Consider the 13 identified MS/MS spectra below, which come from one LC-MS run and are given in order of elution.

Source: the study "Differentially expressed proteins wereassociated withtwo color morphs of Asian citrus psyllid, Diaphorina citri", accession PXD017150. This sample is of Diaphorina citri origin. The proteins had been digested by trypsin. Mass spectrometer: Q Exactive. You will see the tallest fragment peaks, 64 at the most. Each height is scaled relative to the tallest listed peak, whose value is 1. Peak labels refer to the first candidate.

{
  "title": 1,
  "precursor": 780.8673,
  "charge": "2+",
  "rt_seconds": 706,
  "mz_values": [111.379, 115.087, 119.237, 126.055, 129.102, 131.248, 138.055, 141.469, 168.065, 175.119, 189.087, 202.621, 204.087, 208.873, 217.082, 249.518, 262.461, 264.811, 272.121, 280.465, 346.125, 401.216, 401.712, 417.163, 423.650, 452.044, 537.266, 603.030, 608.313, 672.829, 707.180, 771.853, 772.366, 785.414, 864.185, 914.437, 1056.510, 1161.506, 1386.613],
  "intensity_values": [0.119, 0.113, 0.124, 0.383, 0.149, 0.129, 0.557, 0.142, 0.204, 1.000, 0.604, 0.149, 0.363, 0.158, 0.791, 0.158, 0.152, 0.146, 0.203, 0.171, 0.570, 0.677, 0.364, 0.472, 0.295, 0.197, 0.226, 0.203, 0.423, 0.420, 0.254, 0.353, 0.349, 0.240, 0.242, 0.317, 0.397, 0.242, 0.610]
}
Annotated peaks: y1 +R (175.12), y3 +PE (401.22), y7^2+ (401.71), y10^2+ +AAE (537.27), y12^2+ +AA (608.31), y13^2+ +E (672.83), b2 +SE (217.08), b3 +E (346.13), b4 +A (417.16), b14 (1386.61), y8-NH3 (914.44), y10-NH3 (1056.51), a2 (189.09), parent-H2O^2+ (771.85)
Interpretation: SEEAAAAESSARPER
Conf.: very high, 99%
Modified residues: none
Formula: C61H101N21O27
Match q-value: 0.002
Observed mass: 1559.720 Da
Order not shown by the fragments: S1-E2, A6-E8, S9-R12, P13-E14

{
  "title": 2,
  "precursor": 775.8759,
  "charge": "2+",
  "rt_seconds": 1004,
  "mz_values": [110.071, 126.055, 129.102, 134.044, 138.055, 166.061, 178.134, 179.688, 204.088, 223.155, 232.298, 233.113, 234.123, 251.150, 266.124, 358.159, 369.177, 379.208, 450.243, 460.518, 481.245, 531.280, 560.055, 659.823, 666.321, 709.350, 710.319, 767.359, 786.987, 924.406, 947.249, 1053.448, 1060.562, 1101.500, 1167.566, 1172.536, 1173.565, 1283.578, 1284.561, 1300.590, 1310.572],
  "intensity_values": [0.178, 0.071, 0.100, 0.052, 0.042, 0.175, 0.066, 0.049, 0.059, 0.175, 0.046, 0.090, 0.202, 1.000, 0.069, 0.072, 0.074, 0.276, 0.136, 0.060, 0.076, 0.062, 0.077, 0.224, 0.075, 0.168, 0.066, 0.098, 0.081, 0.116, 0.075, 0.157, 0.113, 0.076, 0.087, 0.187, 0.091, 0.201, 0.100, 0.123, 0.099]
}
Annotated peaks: y1 +D (134.04), y2 +V (233.11), y11 (1101.50), y12 +A (1172.54), y13 +Q (1300.59), b2 +LH (251.15), b3 +Q (379.21), b4 +A (450.24), b10^2+ (481.25), b11 +V (1060.56), b13^2+ +EE (659.82), b14^2+ +V (709.35), y13-NH3 (1283.58), y14-H2O^2+ (710.32), a2 (223.16), parent-NH3^2+ (767.36), internal HQ (266.12), internal VEE (358.16), internal GPDV (369.18), H immonium (110.07)
Interpretation: LHQAGGKGPDVEEVD
Conf.: very high, 99%
Modified residues: none
Formula: C65H103N19O25
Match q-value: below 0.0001
Observed mass: 1549.737 Da
Order not shown by the fragments: L1-H2, G5-D10

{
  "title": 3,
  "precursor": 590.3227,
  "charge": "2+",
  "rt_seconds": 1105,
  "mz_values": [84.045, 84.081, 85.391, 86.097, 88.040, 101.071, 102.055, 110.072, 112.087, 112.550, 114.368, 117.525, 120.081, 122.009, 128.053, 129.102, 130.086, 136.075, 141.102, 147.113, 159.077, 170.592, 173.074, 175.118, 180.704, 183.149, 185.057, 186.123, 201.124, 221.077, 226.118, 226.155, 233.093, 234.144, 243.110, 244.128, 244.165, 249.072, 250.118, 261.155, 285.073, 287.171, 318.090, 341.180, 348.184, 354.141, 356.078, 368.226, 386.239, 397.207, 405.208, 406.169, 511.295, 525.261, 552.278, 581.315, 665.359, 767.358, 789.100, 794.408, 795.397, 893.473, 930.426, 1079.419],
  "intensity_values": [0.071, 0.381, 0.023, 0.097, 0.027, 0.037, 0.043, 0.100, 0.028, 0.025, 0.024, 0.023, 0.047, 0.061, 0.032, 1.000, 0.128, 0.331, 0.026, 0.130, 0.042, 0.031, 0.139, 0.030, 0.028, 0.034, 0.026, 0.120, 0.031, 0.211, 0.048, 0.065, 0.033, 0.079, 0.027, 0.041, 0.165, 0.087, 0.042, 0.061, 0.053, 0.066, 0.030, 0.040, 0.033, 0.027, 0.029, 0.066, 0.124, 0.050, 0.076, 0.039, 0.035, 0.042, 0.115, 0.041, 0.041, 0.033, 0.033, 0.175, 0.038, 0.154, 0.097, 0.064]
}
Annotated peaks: y1 +K (147.11), y2 +N (261.16), y3 +S (348.18), y4 +G (405.21), y5 +F (552.28), y6 +I (665.36), y7 +E (794.41), y8 +V (893.47), y9^2+ +K (511.30), b2 +TG (159.08), b3 +K (287.17), b4 +V (386.24), y1-H2O (129.10), y1-NH3 (130.09), y2-NH3 (244.13), b4-H2O (368.23), parent-H2O^2+ (581.32), internal FGSN (406.17), E-H2O immonium (84.05), K-NH3 immonium (84.08), L/I immonium (86.10), E immonium (102.06), F immonium (120.08)
Interpretation: TGKVEIFGSNK
Conf.: very high, 99%
Modified residues: none
Formula: C52H86N14O17
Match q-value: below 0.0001
Observed mass: 1178.631 Da
Order not shown by the fragments: T1-G2

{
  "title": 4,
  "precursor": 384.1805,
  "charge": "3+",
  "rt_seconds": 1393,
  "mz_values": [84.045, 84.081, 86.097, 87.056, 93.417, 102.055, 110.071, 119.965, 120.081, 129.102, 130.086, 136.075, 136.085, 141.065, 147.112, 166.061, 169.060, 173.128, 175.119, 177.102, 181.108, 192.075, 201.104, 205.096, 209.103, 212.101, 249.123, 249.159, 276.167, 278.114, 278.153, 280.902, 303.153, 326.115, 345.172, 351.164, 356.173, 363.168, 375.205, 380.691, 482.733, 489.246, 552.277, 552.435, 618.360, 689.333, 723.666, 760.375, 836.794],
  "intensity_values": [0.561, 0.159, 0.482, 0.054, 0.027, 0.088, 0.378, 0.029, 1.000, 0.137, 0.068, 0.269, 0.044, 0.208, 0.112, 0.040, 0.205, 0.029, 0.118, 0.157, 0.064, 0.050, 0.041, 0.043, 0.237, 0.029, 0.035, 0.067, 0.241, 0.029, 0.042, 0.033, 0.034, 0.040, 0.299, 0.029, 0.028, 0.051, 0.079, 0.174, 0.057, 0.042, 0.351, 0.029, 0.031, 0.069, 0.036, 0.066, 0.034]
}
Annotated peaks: y1 +R (175.12), y2 +T (276.17), y4 +FE (552.28), y5 +H (689.33), y5^2+ (345.17), y6 +A (760.38), y6^2+ (380.69), y7^3+ +F (303.15), y8^2+ +G (482.73), b2-H2O (169.06), a1 (102.06), internal GF-CO (177.10), internal AH-CO (181.11), internal GF (205.10), internal AH (209.10), internal FAH (356.17), E-H2O immonium (84.05), H immonium (110.07), F immonium (120.08)
Interpretation: EGGFAHFETR
Conf.: very high, 99%
Modified residues: none
Formula: C51H71N15O16
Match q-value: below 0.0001
Observed mass: 1149.520 Da
Order not shown by the fragments: E1-G2, F7-E8

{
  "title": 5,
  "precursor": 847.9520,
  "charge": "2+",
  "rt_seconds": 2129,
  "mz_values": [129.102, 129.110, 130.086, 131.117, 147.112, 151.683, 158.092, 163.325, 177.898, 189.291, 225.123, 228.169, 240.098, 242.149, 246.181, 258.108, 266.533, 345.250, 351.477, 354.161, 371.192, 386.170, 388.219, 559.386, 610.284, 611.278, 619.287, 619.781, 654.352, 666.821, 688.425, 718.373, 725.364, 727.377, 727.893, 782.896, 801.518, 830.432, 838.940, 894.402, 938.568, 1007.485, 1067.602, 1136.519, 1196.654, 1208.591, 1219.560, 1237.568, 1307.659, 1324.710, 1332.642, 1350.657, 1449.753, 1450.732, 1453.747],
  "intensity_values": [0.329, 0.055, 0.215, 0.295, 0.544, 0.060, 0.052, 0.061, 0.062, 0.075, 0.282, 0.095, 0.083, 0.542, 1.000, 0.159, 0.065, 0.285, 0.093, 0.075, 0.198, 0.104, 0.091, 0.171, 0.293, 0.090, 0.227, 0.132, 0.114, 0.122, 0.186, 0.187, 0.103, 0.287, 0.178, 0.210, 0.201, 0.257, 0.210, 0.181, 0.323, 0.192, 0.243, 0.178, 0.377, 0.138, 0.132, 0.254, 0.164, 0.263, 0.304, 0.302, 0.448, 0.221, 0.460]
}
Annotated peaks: y1 +K (147.11), y2 +V (246.18), y3 +V (345.25), y5 +TL (559.39), y6 +E (688.43), y8 +HI (938.57), y9 +E (1067.60), y10 +E (1196.65), y11 +Q (1324.71), y12 +E (1453.75), y12^2+ (727.38), b2 +LQ (242.15), b3 +E (371.19), b7 (894.40), b8 +I (1007.49), b9 +E (1136.52), b10 +T (1237.57), b10^2+ (619.29), b11 +L (1350.66), b12^2+ +V (725.36), y1-H2O (129.10), y1-NH3 (130.09), y2-H2O (228.17), y11-NH3^2+ (654.35), y12-H2O^2+ (718.37), y13-NH3^2+ (782.90), b2-NH3 (225.12), b3-NH3 (354.16), b5-H2O (610.28), b10-H2O (1219.56), b11-H2O (1332.64), b11-H2O^2+ (666.82), parent-H2O^2+ (838.94), internal QE-H2O (240.10), internal QE (258.11), internal QEQ (386.17)
Interpretation: LQEQEEHIETLVVK
Conf.: very high, 99%
Modified residues: none
Formula: C74H123N19O26
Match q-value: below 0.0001
Observed mass: 1693.889 Da
Order not shown by the fragments: L1-Q2

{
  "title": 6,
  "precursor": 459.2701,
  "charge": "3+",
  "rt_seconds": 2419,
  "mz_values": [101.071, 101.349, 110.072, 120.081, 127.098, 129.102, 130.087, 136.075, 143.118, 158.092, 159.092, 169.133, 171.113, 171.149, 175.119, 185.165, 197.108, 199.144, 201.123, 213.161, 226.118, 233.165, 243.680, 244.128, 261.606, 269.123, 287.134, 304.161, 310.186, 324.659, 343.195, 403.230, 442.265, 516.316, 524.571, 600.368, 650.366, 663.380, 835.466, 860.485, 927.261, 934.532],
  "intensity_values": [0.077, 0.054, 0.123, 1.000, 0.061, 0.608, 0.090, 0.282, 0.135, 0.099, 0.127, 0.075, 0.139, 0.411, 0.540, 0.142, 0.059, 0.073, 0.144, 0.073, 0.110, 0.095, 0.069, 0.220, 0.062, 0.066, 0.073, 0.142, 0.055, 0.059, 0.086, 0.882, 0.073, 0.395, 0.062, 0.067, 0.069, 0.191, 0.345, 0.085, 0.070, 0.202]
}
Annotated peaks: y1 +R (175.12), y2 +E (304.16), y3 +V (403.23), y4 +I (516.32), y5 +F (663.38), y7 +TA (835.47), y8 +V (934.53), b2 +VV (199.14), b4 +DK (442.27), b8 (860.49), y1-NH3 (158.09), y2-NH3 (287.13), a2 (171.15), internal IV-CO (185.17), internal VT (201.12), internal IV (213.16), internal DK (244.13), internal VDK (343.20), F immonium (120.08)
Interpretation: VVDKVTAFIVER
Conf.: very high, 99%
Modified residues: none
Formula: C63H106N16O18
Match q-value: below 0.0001
Observed mass: 1374.788 Da
Order not shown by the fragments: D3-K4, T6-A7

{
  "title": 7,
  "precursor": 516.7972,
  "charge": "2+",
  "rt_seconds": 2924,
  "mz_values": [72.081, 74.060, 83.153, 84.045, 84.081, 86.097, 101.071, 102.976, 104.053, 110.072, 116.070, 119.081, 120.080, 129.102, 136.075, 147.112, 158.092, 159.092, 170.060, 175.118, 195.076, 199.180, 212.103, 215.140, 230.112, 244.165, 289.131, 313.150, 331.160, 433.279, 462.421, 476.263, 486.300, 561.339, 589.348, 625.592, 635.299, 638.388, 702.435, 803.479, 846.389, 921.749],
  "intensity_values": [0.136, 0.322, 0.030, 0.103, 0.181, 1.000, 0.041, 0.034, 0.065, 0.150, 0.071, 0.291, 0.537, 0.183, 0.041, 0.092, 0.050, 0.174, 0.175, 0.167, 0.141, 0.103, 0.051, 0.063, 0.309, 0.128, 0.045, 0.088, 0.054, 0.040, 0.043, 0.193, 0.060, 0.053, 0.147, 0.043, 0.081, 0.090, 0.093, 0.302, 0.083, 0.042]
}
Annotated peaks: y1 +R (175.12), y4 +GLM (476.26), y5 +L (589.35), y6 +L (702.44), y7 +T (803.48), b2 +TQ (230.11), b3 +T (331.16), y1-NH3 (158.09), y2-NH3 (289.13), b2-H2O (212.10), b3-H2O (313.15), a1 (74.06), internal TL (215.14), Q-NH3 immonium (84.05), L/I immonium (86.10), Q immonium (101.07), M immonium (104.05)
Interpretation: TQTLLGLMR
Conf.: very high, 99%
Modified residues: none
Formula: C44H81N13O13S
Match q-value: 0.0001
Observed mass: 1031.580 Da
Order not shown by the fragments: T1-Q2, G6-M8

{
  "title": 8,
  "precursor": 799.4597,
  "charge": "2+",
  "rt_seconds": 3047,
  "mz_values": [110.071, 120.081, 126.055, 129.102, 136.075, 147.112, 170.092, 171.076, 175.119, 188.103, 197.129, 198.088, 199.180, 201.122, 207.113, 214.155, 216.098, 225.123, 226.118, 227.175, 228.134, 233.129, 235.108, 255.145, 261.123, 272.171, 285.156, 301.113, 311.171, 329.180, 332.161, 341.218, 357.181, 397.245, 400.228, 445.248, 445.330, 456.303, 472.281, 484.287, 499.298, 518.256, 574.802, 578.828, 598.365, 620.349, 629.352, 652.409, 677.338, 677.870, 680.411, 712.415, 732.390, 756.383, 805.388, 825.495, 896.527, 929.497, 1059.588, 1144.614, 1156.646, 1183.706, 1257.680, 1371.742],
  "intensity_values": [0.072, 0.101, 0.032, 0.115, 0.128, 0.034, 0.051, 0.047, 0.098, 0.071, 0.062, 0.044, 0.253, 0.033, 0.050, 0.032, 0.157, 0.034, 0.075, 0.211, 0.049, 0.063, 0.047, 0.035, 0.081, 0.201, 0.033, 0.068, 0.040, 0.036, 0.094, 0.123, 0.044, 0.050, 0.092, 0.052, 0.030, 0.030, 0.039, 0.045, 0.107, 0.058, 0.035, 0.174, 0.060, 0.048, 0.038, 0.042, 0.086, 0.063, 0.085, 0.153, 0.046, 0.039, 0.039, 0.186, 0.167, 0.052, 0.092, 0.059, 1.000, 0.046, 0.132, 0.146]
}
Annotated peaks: y1 +R (175.12), y2 +P (272.17), y3 +Q (400.23), y4 +V (499.30), y5 +V (598.37), y6 +N (712.42), y7 +L (825.50), y8 +A (896.53), y9 +Y (1059.59), y10 +P (1156.65), y10^2+ (578.83), y11 +T (1257.68), y11^2+ (629.35), y12 +N (1371.74), b2 +IL (227.18), b3 +N (341.22), y2-NH3 (255.15), y11-H2O^2+ (620.35), y12-NH3^2+ (677.87), b7-NH3 (756.38), a2 (199.18), internal NT-CO (188.10), internal NT-H2O (198.09), internal YA-CO (207.11), internal NT (216.10), internal QP (226.12), internal LN (228.13), internal PY-CO (233.13), internal YA (235.11), internal PY (261.12), internal LNT-H2O (311.17), internal LNT (329.18), internal PYA (332.16), internal PYAL (445.25), Y immonium (136.08)
Interpretation: ILNTPYALNVVQPR
Conf.: very high, 99%
Modified residues: none
Formula: C73H120N20O20
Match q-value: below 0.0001
Observed mass: 1596.905 Da
Order not shown by the fragments: none

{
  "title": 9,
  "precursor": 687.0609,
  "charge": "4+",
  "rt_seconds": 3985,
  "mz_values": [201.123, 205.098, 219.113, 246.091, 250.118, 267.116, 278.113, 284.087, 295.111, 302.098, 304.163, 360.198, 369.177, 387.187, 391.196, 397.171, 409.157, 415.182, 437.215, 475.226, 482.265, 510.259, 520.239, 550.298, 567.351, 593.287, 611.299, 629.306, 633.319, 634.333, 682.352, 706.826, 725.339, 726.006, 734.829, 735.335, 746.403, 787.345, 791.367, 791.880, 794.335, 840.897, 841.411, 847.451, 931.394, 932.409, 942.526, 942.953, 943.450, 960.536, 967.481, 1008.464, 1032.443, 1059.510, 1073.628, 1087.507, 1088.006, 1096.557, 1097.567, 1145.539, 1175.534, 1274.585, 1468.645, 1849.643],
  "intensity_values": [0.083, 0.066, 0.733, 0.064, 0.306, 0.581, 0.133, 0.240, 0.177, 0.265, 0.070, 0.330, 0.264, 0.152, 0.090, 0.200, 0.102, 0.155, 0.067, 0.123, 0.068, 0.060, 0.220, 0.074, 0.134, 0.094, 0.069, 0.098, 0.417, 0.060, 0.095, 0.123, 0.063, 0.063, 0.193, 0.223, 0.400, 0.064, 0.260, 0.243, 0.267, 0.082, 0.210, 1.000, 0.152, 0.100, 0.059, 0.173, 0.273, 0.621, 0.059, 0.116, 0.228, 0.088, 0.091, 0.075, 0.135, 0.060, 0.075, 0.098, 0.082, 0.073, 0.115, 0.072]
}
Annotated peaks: y3 +QGR (360.20), y4 +D (475.23), y7 +GFD (794.34), y8 +H (931.39), y9 +T (1032.44), y10 +I (1145.54), y11 +E (1274.59), y13 +GH (1468.65), y13^2+ (734.83), y14^2+ +I (791.37), y15^2+ +V (840.90), y17^2+ +GF (942.95), y18^2+ +M (1008.46), y20^2+ +GT (1087.51), y20^3+ (725.34), b2 +YM (295.11), b3 +N (409.16), a2 (267.12), internal IGHE (437.22), y13^2+ 13C (735.34), y17^2+ 13C (943.45), y20^2+ 13C (1088.01)
Interpretation: YMNYGTMGFVIGHEITHGFDDQGR
Conf.: very high, 99%
Modified residues: none
Formula: C121H173N33O37S2
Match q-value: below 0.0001
Observed mass: 2744.214 Da
Order not shown by the fragments: Y1-M2, G5-T6, G8-F9, G12-H13, G18-D20, Q22-R24
Likely co-fragmented peptide: EGDILTLLESER/2 at m/z 687.86, with b3 (302.10), y2 (304.16), b4 (415.18), y5 (633.32), y6 (746.40), y7 (847.45), y8 (960.54)

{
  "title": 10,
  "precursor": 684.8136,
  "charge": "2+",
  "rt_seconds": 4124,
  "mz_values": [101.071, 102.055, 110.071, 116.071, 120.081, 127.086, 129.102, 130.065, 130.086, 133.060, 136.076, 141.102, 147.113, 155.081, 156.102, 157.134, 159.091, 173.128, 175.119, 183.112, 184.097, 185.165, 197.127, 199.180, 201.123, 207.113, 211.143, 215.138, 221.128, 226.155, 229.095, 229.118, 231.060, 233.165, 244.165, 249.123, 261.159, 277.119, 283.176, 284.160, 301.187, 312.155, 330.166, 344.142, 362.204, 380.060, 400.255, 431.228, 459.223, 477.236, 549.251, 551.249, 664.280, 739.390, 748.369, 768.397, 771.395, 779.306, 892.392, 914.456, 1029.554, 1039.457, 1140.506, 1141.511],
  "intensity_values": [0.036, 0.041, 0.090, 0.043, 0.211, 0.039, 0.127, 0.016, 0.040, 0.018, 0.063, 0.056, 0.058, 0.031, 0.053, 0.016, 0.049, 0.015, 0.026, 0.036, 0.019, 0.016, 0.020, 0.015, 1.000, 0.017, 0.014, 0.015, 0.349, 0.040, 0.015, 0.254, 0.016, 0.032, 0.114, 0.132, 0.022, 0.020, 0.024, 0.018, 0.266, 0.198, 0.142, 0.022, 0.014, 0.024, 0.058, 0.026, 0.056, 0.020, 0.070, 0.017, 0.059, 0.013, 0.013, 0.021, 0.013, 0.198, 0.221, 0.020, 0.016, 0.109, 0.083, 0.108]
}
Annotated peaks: y1 +K (147.11), y2 +P (244.17), y3 +G (301.19), y4 +V (400.26), y5 +C(mmts) (549.25), y6 +D (664.28), y7 +D (779.31), y8 +L (892.39), y9 +F (1039.46), y10 +T (1140.51), b2 +DI (229.12), b3 +T (330.17), b4 +F (477.24), y1-H2O (129.10), y1-NH3 (130.09), y2-H2O (226.16), y3-H2O (283.18), y3-NH3 (284.16), b3-H2O (312.16), b4-H2O (459.22), a2 (201.12), internal GP-CO (127.09), internal GP (155.08), internal IT-H2O (197.13), internal IT (215.14), internal TF-CO (221.13), internal DD (231.06), internal FL-CO (233.17), internal TF (249.12), internal FL (261.16), internal LDD (344.14), internal DDC(mmts) (380.06), F immonium (120.08), y10 13C (1141.51)
Interpretation: DITFLDDC(mmts)VGPK
Conf.: very high, 99%
Modified residues: methylthio (MMTS) blocking on C8
Formula: C59H93N13O20S2
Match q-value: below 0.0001
Observed mass: 1367.613 Da
Order not shown by the fragments: D1-I2

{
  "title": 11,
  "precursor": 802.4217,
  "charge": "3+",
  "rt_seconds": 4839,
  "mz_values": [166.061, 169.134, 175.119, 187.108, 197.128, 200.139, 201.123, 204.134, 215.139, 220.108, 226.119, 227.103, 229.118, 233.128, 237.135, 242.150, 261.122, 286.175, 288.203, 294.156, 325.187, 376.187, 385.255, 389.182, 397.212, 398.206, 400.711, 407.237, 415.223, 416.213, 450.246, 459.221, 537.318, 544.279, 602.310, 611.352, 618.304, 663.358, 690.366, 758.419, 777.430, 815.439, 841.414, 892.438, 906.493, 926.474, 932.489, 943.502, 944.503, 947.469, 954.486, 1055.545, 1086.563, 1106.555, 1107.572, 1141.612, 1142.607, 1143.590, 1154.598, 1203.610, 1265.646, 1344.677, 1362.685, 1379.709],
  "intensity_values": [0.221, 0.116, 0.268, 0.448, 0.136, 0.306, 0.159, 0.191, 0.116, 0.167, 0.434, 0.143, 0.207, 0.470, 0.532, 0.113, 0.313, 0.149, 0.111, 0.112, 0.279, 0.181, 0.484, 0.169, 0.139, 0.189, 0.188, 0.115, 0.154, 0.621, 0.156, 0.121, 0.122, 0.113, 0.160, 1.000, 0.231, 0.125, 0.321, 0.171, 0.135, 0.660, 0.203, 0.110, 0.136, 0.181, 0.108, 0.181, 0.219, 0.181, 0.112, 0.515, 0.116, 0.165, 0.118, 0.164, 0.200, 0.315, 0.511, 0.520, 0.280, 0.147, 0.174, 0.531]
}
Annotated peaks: y2 +GK (204.13), b2 +VH (237.14), b3 +G (294.16), b4 +L (407.24), b9^2+ (450.25), b11 +LE (1141.61), y2-NH3 (187.11), y4-NH3 (398.21), y6-H2O (611.35), y7-H2O (758.42), internal LGA (242.15), internal LPN (325.19), internal LDF (376.19), b11 13C (1142.61)
Interpretation: VHGLLGAHNLEPYLDFTLPNGK
Conf.: high, 90%
Modified residues: none
Formula: C111H169N29O31
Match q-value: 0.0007
Observed mass: 2404.243 Da
Order not shown by the fragments: V1-H2, L5-N9, L10-E11, P12-N20, G21-K22

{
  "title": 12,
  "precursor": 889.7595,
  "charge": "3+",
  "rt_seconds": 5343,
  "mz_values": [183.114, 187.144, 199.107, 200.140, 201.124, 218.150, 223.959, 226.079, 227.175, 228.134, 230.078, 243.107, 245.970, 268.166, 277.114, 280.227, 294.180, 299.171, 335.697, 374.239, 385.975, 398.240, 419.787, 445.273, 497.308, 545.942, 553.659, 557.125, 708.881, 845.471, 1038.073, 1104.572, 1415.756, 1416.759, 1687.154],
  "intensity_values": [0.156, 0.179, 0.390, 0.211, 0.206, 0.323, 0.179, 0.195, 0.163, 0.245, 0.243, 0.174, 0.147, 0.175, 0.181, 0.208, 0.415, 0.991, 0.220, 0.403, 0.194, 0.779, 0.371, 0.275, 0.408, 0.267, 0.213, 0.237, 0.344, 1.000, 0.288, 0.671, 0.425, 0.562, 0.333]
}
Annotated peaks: y2 +AK (218.15), y4 +GV (374.24), y5 +A (445.27), y9 (845.47), y11 +MQ (1104.57), y14 +PTI (1415.76), b3 +GLQ (299.17), b4 +V (398.24), b5 +V (497.31), y2-H2O (200.14), y2-NH3 (201.12), internal PT (199.11), internal QV (228.13), y14 13C (1416.76)
Interpretation: GLQVVEQC(mmts)C(mmts)SIPTIMQGETLAGVAK
Conf.: high, 90%
Modified residues: methylthio (MMTS) blocking on C8 and methylthio (MMTS) blocking on C9
Formula: C111H191N29O36S5
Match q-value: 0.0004
Observed mass: 2666.257 Da
Order not shown by the fragments: G1-Q3, E6-I11, P12-I14, M15-Q16, G17-L20, G22-V23, A24-K25

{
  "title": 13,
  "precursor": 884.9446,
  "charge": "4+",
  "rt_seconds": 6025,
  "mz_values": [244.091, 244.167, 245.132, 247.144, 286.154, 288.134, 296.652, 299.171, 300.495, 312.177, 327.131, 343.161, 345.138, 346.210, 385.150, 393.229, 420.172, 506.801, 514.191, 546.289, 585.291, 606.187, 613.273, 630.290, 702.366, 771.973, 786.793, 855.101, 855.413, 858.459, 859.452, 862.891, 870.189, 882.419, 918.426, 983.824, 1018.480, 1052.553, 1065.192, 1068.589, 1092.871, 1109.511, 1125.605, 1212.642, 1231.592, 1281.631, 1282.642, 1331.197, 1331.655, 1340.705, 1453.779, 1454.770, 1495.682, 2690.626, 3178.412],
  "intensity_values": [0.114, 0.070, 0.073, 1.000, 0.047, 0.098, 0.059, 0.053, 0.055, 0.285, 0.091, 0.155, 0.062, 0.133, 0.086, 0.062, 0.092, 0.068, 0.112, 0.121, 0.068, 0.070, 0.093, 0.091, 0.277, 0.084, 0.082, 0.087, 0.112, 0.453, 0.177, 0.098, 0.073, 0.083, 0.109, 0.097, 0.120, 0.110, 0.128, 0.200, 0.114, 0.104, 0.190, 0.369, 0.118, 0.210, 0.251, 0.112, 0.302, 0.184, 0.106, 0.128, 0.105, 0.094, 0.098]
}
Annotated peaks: y2 +HR (312.18), y5 +YLN (702.37), y7 +GV (858.46), y9 +PI (1068.59), y10 +G (1125.61), y11 +S (1212.64), y12 +Q (1340.71), y13 +L (1453.78), y23^2+ (1281.63), b2 +VF (247.14), b3 +V (346.21), b24-NH3^2+ (1331.66), internal QD (244.09), internal WV (286.15), internal TW (288.13), internal QDT-H2O (327.13), internal VQD (343.16), internal QDT (345.14), y13 13C (1454.77)
Interpretation: VFVQDTWVTSGVDHMMHLLQSGPIGVYLNHR
Conf.: high, 90%
Modified residues: none
Formula: C159H242N44O44S2
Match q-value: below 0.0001
Observed mass: 3535.749 Da
Order not shown by the fragments: V1-F2, Q4-V8, T9-L18, P23-I24, G25-V26, Y27-N29, H30-R31